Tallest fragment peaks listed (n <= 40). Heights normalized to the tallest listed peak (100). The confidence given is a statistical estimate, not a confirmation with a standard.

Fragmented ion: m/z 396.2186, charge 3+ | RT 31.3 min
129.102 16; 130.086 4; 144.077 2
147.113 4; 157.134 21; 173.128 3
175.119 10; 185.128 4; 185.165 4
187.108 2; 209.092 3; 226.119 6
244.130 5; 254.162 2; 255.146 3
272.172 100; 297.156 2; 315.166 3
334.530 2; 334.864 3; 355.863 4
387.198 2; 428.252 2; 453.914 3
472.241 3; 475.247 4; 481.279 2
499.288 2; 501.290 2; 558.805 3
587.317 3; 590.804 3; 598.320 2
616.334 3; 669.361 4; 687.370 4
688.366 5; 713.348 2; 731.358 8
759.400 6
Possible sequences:
  ALDKATSIDPR - 50%
  ALDKATSLDPR - 50%
Leucine and isoleucine cannot be told apart here.
Precursor neutral mass: 1185.634 Da
Fragment matches (first sequence): a2 at 157.134 | y1 at 175.119 | b2 at 185.128 | internal-DK at 244.130 | y2-H2O at 254.162 | y2-NH3 at 255.146 | y2 at 272.172 | internal-DKA at 315.166 | y3 at 387.198 | b4 at 428.252 | b5-H2O at 481.279 | b5 at 499.288 | y5 at 587.317 | b7-H2O at 669.361 | b7 at 687.370 | y6 at 688.366 | y7 at 759.400

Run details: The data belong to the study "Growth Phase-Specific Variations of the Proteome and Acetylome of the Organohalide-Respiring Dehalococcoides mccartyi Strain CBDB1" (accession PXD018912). Species: Dehalococcoides mccartyi CBDB1. Enzymatic digestion was performed using trypsin.